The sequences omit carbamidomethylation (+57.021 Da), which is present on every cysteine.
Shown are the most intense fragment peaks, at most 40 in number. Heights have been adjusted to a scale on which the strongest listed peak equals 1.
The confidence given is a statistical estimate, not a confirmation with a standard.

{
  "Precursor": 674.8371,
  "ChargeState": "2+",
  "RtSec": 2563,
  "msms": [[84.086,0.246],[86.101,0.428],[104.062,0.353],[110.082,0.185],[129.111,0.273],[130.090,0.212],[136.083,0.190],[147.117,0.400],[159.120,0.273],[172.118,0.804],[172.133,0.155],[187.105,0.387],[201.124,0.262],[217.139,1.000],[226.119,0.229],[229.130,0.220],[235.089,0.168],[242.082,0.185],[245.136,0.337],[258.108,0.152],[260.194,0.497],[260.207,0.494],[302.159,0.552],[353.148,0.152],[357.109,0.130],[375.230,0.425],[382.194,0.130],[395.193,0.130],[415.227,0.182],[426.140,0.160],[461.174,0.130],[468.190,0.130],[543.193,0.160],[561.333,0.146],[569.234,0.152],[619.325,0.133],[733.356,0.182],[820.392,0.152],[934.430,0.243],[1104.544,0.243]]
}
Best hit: MIGLNSGDSVDLK - 0.99
Formula: C56H97N15O21S
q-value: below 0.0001
Measured neutral mass: 1347.660 Da
Order not shown by the fragments: M1-I2, G7-D8, S9-V10
Assignments: 147.117 y1; 260.194 y2; 375.230 y3; 561.333 y5; 733.356 y7; 820.392 y8; 934.430 y9; 1104.544 y11; 245.136 b2; 302.159 b3; 415.227 b4; 130.090 y1-NH3; 217.139 a2; 187.105 internal SV

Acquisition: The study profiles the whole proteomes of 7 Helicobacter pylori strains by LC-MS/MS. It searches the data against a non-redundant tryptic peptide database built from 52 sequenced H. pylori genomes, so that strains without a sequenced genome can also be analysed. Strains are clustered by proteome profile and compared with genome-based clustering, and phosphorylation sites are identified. The proteins underwent trypsin digestion.